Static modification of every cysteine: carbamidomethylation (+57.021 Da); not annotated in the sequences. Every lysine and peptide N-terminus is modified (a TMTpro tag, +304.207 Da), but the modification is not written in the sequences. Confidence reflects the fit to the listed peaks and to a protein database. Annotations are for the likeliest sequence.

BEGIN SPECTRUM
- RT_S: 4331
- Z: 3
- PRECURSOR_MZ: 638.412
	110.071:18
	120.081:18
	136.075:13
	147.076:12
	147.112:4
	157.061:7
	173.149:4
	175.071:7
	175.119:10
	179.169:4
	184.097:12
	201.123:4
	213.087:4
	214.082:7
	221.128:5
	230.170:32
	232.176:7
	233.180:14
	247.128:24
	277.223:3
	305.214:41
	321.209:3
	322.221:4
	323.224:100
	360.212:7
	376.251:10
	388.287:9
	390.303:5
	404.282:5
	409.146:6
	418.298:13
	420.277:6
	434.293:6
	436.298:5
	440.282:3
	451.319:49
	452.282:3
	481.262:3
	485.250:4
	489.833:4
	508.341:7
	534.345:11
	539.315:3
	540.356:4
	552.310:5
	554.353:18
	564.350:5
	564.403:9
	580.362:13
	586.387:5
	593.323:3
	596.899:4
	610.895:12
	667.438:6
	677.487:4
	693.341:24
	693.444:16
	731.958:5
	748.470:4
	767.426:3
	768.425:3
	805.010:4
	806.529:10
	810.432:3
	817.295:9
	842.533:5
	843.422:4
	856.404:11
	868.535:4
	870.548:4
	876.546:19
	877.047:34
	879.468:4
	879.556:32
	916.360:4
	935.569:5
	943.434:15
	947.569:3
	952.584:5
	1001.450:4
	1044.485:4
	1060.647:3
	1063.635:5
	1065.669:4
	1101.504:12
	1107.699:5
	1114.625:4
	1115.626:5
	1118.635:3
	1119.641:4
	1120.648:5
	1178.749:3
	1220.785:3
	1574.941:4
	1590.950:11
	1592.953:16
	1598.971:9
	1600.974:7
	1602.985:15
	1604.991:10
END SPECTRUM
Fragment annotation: 451.319: y1 | 580.362: y2 | 693.444: y3 | 806.529: y4 | 935.569: y5 | 1063.635: y6 | 748.470: y7++ | 418.298: b1 | 489.833: b3++ | 1107.699: b4 | 554.353: b4++ | 1220.785: b5 | 610.895: b5++ | 667.438: b6++ | 731.958: b7++ | 434.293: y1-NH3 | 390.303: a1 | 305.214: whole tag
First choice: LKQEILEK (0.85) or LQKELLEK (0.15)
Different peptides fit this precursor.
Modified residues: only the fixed ones
Elemental formula: C69[13C]21H156N14[15N]6O23
Calculated monoisotopic mass: 1912.2179 Da
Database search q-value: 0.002
Protein: FK506-binding protein 15 (FKBP15, Q5T1M5)
Protein positions: 577-584
Taxon: Homo sapiens
Order not fixed by the main ion series: none

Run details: Sample origin: Homo sapiens. The digestion used trypsin. For these measurements the instrument was Orbitrap Exploris 480 and fragmentation was done by HCD.